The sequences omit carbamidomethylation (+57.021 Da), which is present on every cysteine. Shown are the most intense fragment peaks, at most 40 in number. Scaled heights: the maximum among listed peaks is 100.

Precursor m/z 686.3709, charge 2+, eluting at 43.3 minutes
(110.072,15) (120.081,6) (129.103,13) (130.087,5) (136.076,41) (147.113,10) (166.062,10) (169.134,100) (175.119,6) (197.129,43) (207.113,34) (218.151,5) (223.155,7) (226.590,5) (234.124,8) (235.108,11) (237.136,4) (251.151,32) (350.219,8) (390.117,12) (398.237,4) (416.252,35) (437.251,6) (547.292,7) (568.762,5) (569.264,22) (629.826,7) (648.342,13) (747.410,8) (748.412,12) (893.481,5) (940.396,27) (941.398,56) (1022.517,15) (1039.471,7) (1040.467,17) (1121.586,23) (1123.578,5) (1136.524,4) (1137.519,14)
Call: LHVEELVDVYR (99%)
PTMs: none | Mass error: +5.7 ppm | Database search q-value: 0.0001 | Observed mass: 1370.727 Da | Order not shown by the fragments: E5-D8, V9-Y10
Labelled peaks:
136.08 → Imm-Y
251.15 → b2
1121.59 → y9
1022.52 → y8
110.07 → Imm-H
747.41 → y6-NH3
350.22 → b3
629.83 → y10(2+)
223.16 → a2
175.12 → y1
437.25 → y3
893.48 → y7

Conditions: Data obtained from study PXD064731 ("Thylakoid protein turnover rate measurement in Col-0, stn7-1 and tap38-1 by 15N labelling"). Organism of origin: Arabidopsis thaliana. The study asks how state transitions affect thylakoid protein turnover in Arabidopsis. In vivo 15N labelling was used to measure turnover rates in wild type Col-0 and in stn7-1 and tap38-1 knockout mutants, which are locked in State I and State II respectively. Only two wild-type runs, at labelling time points T0 and T1, are present here. The sample: strain: Col-0; genotype: wild type; treatment: 15N metabolic labelling. The digest was prepared with trypsin. Fragmentation was carried out by HCD, with Orbitrap Exploris 240 as the instrument.